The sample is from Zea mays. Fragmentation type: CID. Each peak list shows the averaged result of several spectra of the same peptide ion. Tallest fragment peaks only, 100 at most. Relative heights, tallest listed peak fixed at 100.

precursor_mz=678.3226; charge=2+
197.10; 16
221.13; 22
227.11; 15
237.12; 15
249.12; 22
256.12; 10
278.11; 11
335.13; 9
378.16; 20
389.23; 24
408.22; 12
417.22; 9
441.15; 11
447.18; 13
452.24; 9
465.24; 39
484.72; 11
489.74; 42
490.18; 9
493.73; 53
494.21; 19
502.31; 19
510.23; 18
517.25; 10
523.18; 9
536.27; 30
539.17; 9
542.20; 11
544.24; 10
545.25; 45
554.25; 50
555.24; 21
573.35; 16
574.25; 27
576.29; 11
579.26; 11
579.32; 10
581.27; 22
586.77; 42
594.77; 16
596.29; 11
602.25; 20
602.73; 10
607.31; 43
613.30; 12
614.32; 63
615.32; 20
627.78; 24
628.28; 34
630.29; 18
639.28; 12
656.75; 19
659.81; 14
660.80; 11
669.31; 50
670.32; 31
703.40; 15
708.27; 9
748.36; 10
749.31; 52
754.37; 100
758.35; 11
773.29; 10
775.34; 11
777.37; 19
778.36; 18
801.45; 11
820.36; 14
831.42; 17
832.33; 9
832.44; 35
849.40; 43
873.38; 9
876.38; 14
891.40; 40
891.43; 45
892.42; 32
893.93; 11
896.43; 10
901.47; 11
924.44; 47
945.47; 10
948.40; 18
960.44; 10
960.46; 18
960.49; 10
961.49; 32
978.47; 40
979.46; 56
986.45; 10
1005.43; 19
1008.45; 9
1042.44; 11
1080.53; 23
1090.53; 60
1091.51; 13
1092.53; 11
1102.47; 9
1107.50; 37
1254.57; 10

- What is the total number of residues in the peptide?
  Its length is 13 residues.

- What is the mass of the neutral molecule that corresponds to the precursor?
  M = (m/z − 1.00728) × 2 = 1354.631 Da.

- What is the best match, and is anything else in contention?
  #1 TFESHFAAGGFGK [almost certain, 99%]

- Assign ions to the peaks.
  [(221.13, "a2"), (249.12, "b2"), (378.16, "b3"), (408.22, "y4"), (447.18, "b4-H2O"), (465.24, "y5"), (489.74, "y10++"), (494.21, "b10-H2O++"), (536.27, "y6"), (545.25, "y11-H2O++"), (554.25, "y11++"), (574.25, "a5"), (602.25, "b5"), (607.31, "y7"), (627.78, "y12++"), (628.28, "y12++ M+1"), (669.31, "precursor-H2O++"), (749.31, "b6"), (754.37, "y8"), (820.36, "b7"), (873.38, "b8-H2O"), (891.40, "b8"), (891.43, "y9"), (892.42, "b8 M+1"), (948.40, "b9"), (960.46, "y10-H2O"), (978.47, "y10"), (1005.43, "b10"), (1107.50, "y11"), (1254.57, "y12")]

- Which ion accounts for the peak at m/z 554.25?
  The ion at m/z 554.25 is y11++, corresponding to the last 11 residues (ESHFAAGGFGK), charge 2+.

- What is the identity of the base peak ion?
  Ion y8 is the peak at m/z 754.37: the last 8 residues (FAAGGFGK), charge 1+.